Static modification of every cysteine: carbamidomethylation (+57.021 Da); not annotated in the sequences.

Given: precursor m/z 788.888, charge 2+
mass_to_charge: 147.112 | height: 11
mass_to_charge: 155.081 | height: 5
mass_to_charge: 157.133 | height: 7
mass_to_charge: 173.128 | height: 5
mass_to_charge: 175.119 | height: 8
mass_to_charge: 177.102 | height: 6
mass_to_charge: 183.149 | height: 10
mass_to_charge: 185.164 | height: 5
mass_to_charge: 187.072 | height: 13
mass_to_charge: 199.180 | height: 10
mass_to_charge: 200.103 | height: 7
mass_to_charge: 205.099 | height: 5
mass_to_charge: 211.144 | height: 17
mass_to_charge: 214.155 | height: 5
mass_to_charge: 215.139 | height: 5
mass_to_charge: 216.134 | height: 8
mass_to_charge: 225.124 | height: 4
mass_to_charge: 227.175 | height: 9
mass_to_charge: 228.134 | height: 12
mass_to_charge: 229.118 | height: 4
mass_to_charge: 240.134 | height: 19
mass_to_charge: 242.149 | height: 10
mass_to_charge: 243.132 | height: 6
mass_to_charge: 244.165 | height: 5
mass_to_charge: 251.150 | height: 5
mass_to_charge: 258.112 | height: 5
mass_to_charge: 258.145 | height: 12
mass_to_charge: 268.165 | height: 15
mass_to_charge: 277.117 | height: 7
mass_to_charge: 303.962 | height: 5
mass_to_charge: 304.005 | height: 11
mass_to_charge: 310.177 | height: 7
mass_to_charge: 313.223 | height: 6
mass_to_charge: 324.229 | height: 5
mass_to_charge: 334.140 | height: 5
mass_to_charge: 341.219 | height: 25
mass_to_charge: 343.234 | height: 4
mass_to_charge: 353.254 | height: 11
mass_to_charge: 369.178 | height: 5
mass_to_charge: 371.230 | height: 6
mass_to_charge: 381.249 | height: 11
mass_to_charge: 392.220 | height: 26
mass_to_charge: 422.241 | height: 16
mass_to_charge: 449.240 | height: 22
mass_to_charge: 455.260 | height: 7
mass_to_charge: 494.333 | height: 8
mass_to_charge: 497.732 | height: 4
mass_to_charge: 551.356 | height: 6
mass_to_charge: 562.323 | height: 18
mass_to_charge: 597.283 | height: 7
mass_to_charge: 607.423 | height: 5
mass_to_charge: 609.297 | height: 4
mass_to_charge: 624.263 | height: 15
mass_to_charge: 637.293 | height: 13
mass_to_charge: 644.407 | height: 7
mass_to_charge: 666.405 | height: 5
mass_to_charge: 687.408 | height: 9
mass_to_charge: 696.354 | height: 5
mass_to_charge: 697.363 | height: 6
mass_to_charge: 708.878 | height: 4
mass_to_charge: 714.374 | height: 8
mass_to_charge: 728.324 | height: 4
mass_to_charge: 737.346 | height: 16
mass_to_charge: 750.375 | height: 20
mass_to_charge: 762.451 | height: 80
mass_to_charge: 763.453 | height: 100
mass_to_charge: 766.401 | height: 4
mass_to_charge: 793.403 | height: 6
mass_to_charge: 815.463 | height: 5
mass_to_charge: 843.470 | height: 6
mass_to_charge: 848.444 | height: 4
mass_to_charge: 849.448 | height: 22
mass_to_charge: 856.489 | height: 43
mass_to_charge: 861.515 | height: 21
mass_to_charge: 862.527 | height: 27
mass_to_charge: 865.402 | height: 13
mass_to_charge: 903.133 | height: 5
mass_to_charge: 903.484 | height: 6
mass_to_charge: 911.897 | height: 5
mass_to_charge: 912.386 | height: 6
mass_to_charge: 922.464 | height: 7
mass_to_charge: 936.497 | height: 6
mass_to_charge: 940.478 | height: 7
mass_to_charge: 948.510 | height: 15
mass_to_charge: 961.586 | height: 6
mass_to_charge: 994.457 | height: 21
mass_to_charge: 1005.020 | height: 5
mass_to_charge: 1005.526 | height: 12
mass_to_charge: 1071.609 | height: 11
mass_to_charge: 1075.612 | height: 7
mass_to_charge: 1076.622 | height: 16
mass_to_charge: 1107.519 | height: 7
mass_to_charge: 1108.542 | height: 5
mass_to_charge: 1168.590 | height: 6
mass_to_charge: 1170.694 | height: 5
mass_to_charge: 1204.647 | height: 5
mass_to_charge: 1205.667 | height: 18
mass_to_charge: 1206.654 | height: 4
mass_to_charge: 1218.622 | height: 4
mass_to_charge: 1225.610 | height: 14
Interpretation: DLDHGVLVVGYGFEG [highly likely]
Mods: none | Formula: C72H105N17O23 | Matched intensity: 13% | Bond coverage: 8 of 14 | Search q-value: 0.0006 | Precursor neutral mass: 1575.761 Da | Cleavage: one end was not made by the enzyme | Order not fixed by the main ion series: D1-L2, D3-V6, F13-G15
Fragment matches:
| m/z | ion |
|---|---|
| 187.072 | y2-H2O |
| 229.118 | b2 |
| 334.140 | y3-H2O |
| 609.297 | a6 |
| 637.293 | b6 |
| 728.324 | y7 |
| 750.375 | b7 |
| 849.448 | b8 |
| 922.464 | y9-H2O |
| 940.478 | y9 |
| 948.510 | b9 |
| 1005.526 | b10 |
| 1168.590 | b11 |
| 1225.610 | b12 |

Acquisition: The sample analysed here came from Bos taurus. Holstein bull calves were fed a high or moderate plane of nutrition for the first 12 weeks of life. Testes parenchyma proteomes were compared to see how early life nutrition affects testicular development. Recorded for this sample: material: testes parenchyma. Proteolytic enzyme: trypsin. The mass spectrometer used was Q Exactive, with HCD as the fragmentation method.